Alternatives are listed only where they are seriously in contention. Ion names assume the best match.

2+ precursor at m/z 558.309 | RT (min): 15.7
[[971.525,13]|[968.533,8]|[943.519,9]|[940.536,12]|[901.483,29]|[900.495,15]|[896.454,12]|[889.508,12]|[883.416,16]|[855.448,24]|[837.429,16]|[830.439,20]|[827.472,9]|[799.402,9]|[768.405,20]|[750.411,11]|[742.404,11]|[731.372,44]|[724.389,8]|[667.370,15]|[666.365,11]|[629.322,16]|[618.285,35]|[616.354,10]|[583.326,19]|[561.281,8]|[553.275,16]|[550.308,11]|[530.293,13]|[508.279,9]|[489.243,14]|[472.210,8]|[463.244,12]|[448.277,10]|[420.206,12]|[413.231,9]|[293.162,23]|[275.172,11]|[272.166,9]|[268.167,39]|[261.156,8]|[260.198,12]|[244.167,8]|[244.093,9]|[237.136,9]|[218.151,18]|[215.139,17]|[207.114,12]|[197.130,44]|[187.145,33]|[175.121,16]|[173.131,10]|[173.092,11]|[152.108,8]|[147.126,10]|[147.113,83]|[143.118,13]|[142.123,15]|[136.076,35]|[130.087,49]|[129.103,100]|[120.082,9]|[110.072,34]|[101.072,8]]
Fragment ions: y1-H2O at 129.103, y1-NH3 at 130.087, y1 at 147.113, a2 at 187.145, b2-H2O at 197.130, b2 at 215.139, y2 at 261.156, b3-H2O at 268.167, y4 at 489.243, y5 at 618.285, b7-NH3 at 724.389, y6 at 731.372, y7 at 830.439, y8 at 901.483
Best hit: LTAVIENNNK (confident, 99%)
PTMs: none | Chemical formula: C47H82N14O17 | Explained intensity: 44% | Bonds covered: 7 of 9 | Species: Saccharomyces cerevisiae | Observed mass: 1114.603 Da | Residues whose order the peaks leave open: L1-T2

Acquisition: This one is from Saccharomyces cerevisiae. Experimental condition: material: mitochondria; genotype: fmp40 deletion; method: Orbitrap Exploris 480, DDA positive mode. The proteins had been digested by trypsin. These are HCD spectra.